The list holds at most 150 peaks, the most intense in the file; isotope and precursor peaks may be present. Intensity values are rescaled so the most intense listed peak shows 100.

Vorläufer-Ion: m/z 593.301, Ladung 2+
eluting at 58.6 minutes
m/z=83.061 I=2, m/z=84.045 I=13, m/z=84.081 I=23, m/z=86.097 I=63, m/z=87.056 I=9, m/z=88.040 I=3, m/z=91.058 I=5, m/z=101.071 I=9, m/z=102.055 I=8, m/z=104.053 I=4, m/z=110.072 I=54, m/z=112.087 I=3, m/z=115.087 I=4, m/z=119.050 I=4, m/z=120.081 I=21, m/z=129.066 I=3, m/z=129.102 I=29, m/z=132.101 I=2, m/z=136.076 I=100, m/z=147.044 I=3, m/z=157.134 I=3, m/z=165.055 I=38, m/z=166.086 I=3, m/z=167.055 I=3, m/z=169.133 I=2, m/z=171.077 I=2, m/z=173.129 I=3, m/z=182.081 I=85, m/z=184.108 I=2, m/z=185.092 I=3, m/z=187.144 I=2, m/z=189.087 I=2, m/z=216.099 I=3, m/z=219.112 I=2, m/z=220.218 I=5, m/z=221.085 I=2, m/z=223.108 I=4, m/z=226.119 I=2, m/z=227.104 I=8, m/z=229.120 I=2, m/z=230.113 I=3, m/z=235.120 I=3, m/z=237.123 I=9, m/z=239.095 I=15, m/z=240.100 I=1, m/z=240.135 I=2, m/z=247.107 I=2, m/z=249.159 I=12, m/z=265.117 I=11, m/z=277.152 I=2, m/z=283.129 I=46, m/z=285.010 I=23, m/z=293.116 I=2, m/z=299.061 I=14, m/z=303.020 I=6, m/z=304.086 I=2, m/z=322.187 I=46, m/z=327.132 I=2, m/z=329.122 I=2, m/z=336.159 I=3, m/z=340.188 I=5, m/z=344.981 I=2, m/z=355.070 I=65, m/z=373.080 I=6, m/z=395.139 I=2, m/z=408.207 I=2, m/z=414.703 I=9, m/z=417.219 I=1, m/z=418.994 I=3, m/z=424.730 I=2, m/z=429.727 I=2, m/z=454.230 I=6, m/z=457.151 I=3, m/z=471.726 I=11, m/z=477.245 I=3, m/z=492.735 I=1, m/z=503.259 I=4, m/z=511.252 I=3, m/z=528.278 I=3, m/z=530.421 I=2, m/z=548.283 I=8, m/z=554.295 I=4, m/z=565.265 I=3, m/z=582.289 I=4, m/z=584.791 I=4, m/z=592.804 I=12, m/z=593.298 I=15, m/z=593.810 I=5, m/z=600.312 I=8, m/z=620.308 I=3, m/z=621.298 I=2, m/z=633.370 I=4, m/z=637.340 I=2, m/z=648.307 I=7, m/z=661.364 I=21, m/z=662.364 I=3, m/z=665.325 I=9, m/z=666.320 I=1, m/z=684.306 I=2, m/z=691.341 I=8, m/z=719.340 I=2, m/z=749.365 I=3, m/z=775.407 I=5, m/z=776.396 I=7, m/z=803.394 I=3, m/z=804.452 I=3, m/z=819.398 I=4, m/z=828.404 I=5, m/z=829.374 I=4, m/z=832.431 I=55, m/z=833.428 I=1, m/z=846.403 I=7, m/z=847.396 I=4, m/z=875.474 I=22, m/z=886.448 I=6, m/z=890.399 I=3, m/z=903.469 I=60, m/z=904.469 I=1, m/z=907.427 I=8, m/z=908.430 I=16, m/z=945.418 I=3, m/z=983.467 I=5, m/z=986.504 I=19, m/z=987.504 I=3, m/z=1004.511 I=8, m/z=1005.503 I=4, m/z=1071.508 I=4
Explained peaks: 182.081 y1 | 283.129 y2 | 322.187 b3 | 548.283 b5 | 661.364 b6 | 775.407 b7 | 832.431 b8 | 903.469 b9 | 1004.511 b10 | 265.117 y2-H2O | 336.159 y3-H2O | 620.308 y6-H2O | 846.403 y8-H2O | 983.467 y9-H2O | 408.207 b8-NH3++ | 886.448 b9-NH3 | 986.504 b10-H2O | 157.134 a2 | 633.370 a6 | 875.474 a9 | 584.791 prec-NH3++ | 593.298 prec++ | 101.071 int GA-CO | 129.066 int GA | 227.104 int PE | 230.113 int GAT | 235.120 int HP | 340.188 int PEL | 454.230 int PELN | 477.245 int IHPE | 511.252 int PELNG | 582.289 int PELNGA | 84.045 Imm-E-H2O | 86.097 Imm-L/I | 87.056 Imm-N | 102.055 Imm-E | 110.072 Imm-H | 136.076 Imm-Y | 662.364 b6 iso1 | 833.428 b8 iso1 | 904.469 b9 iso1 | 987.504 b10-H2O iso1
Proposed sequence: AIHPELNGATY - confident, 99%
Calculated mass: 1184.5826 Da
Source protein: C-terminal-binding protein 2 (CTBP2, P56545)
Observed mass: 1184.587 Da
Order taken from the database: A1-H3, P4-E5

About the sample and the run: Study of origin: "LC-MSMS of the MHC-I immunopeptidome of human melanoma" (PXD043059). Sample from Homo sapiens. No protease was added before measurement. Instrument for these spectra: orbitrap.